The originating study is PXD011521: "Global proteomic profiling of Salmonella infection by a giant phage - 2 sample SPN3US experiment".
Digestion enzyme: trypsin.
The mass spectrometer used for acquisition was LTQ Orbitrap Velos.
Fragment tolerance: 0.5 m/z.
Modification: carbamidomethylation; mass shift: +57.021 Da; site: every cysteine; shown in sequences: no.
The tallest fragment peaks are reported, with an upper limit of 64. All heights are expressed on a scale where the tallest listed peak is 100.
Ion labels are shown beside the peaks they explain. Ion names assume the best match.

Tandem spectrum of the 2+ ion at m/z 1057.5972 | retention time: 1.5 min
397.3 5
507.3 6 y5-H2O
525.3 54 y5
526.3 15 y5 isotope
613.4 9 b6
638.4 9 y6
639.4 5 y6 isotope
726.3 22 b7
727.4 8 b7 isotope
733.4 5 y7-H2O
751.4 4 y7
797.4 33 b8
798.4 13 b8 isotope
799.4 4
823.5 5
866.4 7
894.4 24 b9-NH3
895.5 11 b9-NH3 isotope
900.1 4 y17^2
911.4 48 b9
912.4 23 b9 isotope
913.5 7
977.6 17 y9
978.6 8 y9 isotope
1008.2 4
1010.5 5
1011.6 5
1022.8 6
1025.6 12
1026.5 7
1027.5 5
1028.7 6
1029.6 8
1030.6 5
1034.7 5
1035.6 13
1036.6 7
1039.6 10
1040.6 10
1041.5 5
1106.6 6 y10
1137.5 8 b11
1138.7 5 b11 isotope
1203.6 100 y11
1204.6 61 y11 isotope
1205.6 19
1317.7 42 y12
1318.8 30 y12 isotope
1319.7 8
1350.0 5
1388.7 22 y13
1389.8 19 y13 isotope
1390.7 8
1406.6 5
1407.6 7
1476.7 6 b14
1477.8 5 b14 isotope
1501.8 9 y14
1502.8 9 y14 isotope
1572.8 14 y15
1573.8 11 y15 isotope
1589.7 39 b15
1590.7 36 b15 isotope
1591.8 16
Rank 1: APM(ox)ILALANPEPEILPPLAK
Match probability: 0.99
Next best: none found
Modifications: oxidation on M3
Chemical formula: C98H164N22O27S
Bond coverage: 11 of 19
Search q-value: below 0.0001
Measured neutral mass: 2113.180 Da